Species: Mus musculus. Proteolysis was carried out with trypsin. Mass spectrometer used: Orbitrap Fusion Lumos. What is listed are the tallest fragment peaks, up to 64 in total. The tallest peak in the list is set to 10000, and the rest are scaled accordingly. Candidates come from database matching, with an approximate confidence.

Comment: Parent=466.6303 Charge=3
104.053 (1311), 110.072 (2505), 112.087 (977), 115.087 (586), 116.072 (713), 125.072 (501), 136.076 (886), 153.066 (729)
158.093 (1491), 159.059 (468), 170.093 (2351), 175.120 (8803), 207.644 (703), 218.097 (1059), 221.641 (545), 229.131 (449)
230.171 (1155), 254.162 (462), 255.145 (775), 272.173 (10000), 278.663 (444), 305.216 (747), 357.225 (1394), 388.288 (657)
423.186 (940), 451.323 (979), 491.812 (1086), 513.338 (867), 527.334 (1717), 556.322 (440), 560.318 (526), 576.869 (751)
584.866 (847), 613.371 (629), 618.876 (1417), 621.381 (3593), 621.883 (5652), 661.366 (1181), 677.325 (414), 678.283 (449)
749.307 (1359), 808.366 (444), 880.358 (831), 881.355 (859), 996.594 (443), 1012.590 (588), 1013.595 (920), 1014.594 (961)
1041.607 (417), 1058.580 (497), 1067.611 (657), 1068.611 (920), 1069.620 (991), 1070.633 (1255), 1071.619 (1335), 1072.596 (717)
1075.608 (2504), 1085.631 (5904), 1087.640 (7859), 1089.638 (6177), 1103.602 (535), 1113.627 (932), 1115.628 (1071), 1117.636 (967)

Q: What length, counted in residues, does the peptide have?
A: 8 residues in total.

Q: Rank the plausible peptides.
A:
  [TMTpro]-K[TMTpro]TGSAVAR (prob. 99%)

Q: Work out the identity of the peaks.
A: imm. R-NH3 (112.09), y1-NH3 (158.09), y1 (175.12), y2-NH3 (229.13), cleaved tag (305.22), b4 2+ (491.81), b5 2+ (527.33), y6 (560.32), b6 2+ (576.87), y7 (661.37)